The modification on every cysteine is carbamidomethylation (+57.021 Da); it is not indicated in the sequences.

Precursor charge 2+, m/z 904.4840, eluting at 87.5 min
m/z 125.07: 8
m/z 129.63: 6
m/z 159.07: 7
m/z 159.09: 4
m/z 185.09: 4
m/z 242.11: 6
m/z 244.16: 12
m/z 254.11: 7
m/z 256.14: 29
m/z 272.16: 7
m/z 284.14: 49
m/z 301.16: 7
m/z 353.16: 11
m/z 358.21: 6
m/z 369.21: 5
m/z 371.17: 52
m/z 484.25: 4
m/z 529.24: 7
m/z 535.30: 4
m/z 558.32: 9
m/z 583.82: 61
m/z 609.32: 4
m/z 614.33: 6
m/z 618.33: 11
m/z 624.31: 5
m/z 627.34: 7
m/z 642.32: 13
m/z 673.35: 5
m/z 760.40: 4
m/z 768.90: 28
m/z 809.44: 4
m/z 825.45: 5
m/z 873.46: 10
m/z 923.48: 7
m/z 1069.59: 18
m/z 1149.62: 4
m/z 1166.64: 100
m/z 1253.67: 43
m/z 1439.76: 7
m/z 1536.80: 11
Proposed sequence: SALPWSPPVSIDSINPK (0.99)
Mods: none; Monoisotopic mass: 1806.9516 Da; Error: +1.0 ppm; Share of listed intensity explained: 91%; Bond coverage: 11 of 16; Protein's organism: Marchantia polymorpha
Peak labels:
244.16 → y_2
358.21 → y_3
558.32 → y_5
673.35 → y_6
873.46 → y_8
1069.59 → y_10
535.30 → y_10²⁺
1166.64 → y_11
583.82 → y_11²⁺
1253.67 → y_12
627.34 → y_12²⁺
1439.76 → y_13
1536.80 → y_14
768.90 → y_14²⁺
825.45 → y_15²⁺
159.07 → b_2
272.16 → b_3
369.21 → b_4
642.32 → b_6
1149.62 → y_11-NH3
618.33 → y_12-H2O²⁺
624.31 → b_6-H2O
614.33 → a_6
185.09 → int(SP)
256.14 → int(PW-CO)
284.14 → int(PW)
353.16 → int(PWS-H2O)
371.17 → int(PWS)
484.25 → int(LPWS)
609.32 → int(PPVSID)
159.09 → immonium W

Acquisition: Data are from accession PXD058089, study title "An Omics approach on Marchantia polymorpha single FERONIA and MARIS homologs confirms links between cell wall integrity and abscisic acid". The sample comes from Marchantia polymorpha. Experimental condition: run type: fraction series; material: thallus with rhizoids; pooled conditions: Tak-1, Tak-2, Mpfer-1, Mpmri-1; extract: strong cation exchange fractionation; fraction: SCX fraction 6. The proteins were cleaved with trypsin. Spectra were acquired by HCD fragmentation; the instrument was Q Exactive Plus.